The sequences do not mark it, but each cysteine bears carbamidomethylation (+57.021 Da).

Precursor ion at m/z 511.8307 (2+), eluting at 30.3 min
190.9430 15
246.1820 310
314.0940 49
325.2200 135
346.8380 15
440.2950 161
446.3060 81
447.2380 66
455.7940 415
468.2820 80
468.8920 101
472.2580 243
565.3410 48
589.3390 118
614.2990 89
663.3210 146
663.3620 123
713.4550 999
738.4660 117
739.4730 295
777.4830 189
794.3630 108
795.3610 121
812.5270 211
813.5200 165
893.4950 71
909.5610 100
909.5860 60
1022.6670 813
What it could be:
  IPVPLGTVVK (almost certain)
PTMs: none
Chemical formula: C49H87N11O12
Precursor mass error: -6.6 ppm
Explained intensity: 50%
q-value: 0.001
Measured neutral mass: 1021.647 Da
Residues whose order the peaks leave open: P4-G6, T7-V8, V9-K10
Peak identities: 246.1820 = y2; 446.3060 = y4; 713.4550 = y7; 812.5270 = y8; 909.5860 = y9; 777.4830 = b8; 1022.6670 = precursor; 468.2820 = internal PLGTV

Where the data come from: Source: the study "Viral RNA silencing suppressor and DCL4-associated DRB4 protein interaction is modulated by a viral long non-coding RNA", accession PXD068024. The sample material stems from Nicotiana benthamiana. Experimental condition: material: leaf; treatment: TurboID-EYFP-p14 (bait); extract: streptavidin enrichment of biotinylated proteins; dose: 200 µM biotin; time: 40 h post-infiltration plus 6 h biotin; method: timsTOF Pro 2, DDA. Protease for the digest: trypsin.